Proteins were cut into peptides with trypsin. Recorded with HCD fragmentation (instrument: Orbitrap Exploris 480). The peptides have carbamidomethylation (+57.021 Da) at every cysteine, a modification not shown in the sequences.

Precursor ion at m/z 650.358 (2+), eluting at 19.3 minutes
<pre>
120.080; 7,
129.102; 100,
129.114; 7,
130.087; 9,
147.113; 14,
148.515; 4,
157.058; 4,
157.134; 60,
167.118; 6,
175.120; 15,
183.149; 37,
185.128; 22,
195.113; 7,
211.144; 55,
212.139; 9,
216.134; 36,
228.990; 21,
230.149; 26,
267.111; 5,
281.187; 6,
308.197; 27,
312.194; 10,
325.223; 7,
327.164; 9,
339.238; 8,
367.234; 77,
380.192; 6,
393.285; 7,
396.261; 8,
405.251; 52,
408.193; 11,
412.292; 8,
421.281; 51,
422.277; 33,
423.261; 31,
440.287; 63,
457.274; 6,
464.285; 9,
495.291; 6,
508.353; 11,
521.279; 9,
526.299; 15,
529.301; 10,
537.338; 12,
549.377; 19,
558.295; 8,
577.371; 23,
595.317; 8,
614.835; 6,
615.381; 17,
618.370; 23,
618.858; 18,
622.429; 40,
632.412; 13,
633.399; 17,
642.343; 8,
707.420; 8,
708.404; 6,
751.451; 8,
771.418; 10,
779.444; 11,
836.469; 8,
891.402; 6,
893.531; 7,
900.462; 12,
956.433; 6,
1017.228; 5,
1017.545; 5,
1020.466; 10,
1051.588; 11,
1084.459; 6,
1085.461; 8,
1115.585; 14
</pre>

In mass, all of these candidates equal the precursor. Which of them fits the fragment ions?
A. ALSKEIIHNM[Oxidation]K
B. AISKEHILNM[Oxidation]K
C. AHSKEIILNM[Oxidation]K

B, that is, AISKEHILNM[Oxidation]K.

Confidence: confident, 99%
Peaks accounted for: 129.10 [y1-H2O] | 130.09 [y1-NH3] | 147.11 [y1] | 157.13 [a2] | 167.12 [b2-H2O] | 185.13 [b2] | 230.15 [y2-CH4SO] | 408.19 [y3] | 457.27 [y4-CH4SO] | 521.28 [y4] | 526.30 [y9-CH4SO^2+] | 529.30 [b5] | 558.30 [y9^2+] | 614.84 [y10^2+] | 707.42 [y6-CH4SO] | 751.45 [a7] | 771.42 [y6] | 779.44 [b7] | 836.47 [y7-CH4SO] | 900.46 [y7] | 1051.59 [y9-CH4SO] | 1115.59 [y9]